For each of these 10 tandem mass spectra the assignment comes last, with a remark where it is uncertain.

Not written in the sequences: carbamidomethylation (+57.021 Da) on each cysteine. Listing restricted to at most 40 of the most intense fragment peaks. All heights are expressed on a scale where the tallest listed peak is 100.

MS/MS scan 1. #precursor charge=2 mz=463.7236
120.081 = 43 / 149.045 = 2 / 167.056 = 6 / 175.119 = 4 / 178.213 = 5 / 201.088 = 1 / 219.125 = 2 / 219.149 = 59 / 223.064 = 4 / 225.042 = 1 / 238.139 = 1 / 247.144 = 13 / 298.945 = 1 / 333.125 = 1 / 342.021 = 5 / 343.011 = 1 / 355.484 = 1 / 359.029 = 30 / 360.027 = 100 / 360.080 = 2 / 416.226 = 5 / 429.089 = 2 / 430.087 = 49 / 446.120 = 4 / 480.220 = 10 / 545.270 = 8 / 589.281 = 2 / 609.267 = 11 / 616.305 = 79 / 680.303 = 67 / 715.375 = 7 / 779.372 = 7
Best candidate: FVAESM[Oxidation]AR
Confidence: 90%
Other candidates: none found
Calculated monoisotopic mass: 925.4328 Da
Error: -0.1 ppm
Matched intensity: 59%
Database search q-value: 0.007
Protein's organism: Trichoplusia ni
What each peak is:
  175.119 y(1) +R
  480.220 y(4) +SM[Oxidation]A
  609.267 y(5) +E
  680.303 y(6) +A
  779.372 y(7) +V
  247.144 b(2) +FV
  416.226 y(4)-64
  545.270 y(5)-64
  616.305 y(6)-64
  715.375 y(7)-64
  219.149 a(2)
  120.081 imm. F

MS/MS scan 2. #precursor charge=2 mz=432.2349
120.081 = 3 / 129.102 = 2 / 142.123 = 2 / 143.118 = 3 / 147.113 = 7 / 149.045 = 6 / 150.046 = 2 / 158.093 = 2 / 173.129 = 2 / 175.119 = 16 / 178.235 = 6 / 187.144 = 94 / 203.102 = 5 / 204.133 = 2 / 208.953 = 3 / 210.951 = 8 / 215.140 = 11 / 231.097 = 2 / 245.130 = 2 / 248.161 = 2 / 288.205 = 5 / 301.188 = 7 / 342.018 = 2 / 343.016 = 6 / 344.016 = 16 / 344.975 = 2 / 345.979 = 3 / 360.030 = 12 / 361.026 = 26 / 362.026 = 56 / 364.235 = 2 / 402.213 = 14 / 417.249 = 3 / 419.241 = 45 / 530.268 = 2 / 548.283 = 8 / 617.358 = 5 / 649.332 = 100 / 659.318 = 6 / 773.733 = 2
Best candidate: no reliable match

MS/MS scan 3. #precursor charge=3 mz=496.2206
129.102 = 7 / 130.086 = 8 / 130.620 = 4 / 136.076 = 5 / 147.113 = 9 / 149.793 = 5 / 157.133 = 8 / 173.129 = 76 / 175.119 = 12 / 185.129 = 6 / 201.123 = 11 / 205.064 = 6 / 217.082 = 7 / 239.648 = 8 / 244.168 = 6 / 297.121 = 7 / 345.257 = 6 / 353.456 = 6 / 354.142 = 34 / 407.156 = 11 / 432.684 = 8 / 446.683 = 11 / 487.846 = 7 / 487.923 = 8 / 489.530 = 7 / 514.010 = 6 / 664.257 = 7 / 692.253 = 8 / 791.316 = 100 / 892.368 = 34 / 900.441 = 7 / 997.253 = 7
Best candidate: no confident match

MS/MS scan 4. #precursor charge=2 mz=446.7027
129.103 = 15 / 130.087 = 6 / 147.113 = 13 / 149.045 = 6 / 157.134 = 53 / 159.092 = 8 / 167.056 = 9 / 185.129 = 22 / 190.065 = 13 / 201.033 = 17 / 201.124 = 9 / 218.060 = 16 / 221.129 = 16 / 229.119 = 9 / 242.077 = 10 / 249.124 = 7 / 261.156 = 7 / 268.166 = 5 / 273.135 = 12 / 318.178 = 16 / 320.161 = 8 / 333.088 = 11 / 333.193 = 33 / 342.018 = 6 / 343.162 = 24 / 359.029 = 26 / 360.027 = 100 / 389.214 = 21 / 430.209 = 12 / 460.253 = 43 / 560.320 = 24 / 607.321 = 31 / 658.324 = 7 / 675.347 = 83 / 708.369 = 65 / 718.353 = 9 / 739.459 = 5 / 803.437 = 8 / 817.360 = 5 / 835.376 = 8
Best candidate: GCDINWK
Confidence: 85%
Other candidates: none found
Calculated monoisotopic mass: 891.3909 Da
Error: -0.0 ppm
Matched intensity: 35%
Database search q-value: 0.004
Protein's organism: Trichoplusia ni
What each peak is:
  147.113 y(1) +K
  333.193 y(2) +W
  560.320 y(4) +IN
  675.347 y(5) +D
  835.376 y(6) +C
  218.060 b(2) +GC
  333.088 b(3) +D
  129.103 y(1)-18
  130.087 y(1)-17
  430.209 y(3)-17
  658.324 y(5)-17
  817.360 y(6)-18
  190.065 a(2)
  343.162 int DIN
  159.092 imm. W

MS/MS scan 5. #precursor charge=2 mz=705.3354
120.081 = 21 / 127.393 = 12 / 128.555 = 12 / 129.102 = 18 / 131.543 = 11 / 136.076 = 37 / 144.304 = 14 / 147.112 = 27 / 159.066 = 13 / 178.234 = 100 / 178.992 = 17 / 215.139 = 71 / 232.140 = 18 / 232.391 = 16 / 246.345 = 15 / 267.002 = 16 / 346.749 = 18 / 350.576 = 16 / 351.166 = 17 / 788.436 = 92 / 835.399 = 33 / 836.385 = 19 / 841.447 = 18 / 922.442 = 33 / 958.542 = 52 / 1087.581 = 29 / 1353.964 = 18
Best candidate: no peptide assigned

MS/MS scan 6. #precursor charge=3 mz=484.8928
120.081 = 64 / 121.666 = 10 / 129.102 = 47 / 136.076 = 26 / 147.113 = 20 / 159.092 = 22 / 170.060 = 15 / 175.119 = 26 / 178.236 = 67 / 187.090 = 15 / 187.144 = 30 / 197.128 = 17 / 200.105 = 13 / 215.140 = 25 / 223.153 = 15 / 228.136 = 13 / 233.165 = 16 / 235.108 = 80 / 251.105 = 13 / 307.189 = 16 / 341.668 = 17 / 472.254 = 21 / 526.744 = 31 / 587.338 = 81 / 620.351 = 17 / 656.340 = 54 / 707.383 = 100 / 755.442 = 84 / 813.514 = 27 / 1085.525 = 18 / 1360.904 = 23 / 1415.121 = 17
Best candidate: none found

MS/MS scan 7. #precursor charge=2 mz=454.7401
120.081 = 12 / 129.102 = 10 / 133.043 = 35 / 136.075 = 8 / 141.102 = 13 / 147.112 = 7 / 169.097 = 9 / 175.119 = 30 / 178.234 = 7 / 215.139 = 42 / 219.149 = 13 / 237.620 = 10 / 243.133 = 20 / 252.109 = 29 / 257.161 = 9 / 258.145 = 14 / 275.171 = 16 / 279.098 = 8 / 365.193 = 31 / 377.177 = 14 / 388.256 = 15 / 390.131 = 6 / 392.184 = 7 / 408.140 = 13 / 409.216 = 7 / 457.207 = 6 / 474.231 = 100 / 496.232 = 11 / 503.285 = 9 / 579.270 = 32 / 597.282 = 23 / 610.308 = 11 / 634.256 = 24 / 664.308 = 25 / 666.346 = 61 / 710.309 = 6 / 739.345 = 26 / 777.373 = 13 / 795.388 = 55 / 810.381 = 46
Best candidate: IEYDIQK
Confidence: 95%
Other candidates: none found
Calculated monoisotopic mass: 907.4651 Da
Error: +0.6 ppm
Matched intensity: 37%
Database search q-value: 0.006
What each peak is:
  147.112 y(1) +K
  275.171 y(2) +Q
  388.256 y(3) +I
  503.285 y(4) +D
  666.346 y(5) +Y
  795.388 y(6) +E
  243.133 b(2) +IE
  129.102 y(1)-18
  257.161 y(2)-18
  258.145 y(2)-17
  777.373 y(6)-18
  215.139 a(2)
  390.131 int EYD-18
  392.184 int YDI
  408.140 int EYD
  136.075 imm. Y

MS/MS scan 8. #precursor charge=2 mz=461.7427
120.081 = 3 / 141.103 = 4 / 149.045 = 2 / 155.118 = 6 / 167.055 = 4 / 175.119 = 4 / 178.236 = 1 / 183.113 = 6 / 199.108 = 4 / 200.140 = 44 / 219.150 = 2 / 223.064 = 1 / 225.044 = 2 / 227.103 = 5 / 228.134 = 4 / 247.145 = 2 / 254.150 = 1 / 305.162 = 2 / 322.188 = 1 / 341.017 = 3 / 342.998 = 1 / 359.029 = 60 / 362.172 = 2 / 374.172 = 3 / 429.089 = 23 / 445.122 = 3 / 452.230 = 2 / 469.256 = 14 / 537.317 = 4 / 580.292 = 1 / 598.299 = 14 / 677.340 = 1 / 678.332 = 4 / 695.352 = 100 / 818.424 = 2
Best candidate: NIPEFFR
Confidence: 90%
Other candidates: none found
Calculated monoisotopic mass: 921.4709 Da
Error: -0.0 ppm
Matched intensity: 61%
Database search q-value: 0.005
Protein's organism: Spodoptera frugiperda
What each peak is:
  175.119 y(1) +R
  322.188 y(2) +F
  469.256 y(3) +F
  598.299 y(4) +E
  695.352 y(5) +P
  228.134 b(2) +NI
  305.162 y(2)-17
  452.230 y(3)-17
  580.292 y(4)-18
  677.340 y(5)-18
  678.332 y(5)-17
  200.140 a(2)
  199.108 int PE-28
  227.103 int PE
  374.172 int PEF
  120.081 imm. F

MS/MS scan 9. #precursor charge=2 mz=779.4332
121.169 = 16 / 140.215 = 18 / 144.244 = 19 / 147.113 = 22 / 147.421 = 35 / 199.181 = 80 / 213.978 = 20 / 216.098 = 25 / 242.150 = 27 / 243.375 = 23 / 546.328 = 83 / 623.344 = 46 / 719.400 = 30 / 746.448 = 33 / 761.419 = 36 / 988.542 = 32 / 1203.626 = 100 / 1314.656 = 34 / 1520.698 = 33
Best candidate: ILQSQNQSLSAQLK
Confidence: 90%
Other candidates: none found
Calculated monoisotopic mass: 1556.8522 Da
Error: -0.2 ppm
Matched intensity: 61%
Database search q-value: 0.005
What each peak is:
  147.113 y(1) +K
  546.328 y(5)
  746.448 y(7) +SL
  988.542 y(9) +NQ
  1203.626 y(11) +SQ
  1314.656 y(12)-17
  199.181 a(2)
  216.098 int QS
  242.150 int LQ

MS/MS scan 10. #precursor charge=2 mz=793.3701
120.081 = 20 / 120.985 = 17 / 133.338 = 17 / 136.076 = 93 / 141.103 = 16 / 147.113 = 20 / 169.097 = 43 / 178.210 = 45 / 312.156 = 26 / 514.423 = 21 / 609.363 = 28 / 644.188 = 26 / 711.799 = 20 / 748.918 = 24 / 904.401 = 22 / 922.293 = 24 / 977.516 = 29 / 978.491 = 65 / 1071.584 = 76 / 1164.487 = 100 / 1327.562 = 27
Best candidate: no reliable match

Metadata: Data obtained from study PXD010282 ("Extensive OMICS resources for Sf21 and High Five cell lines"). Species in the dataset: Spodoptera frugiperda and Trichoplusia ni. The sample was digested using trypsin. Fragment m/z values are singly charged equivalents where a charge could be assigned, and as recorded otherwise.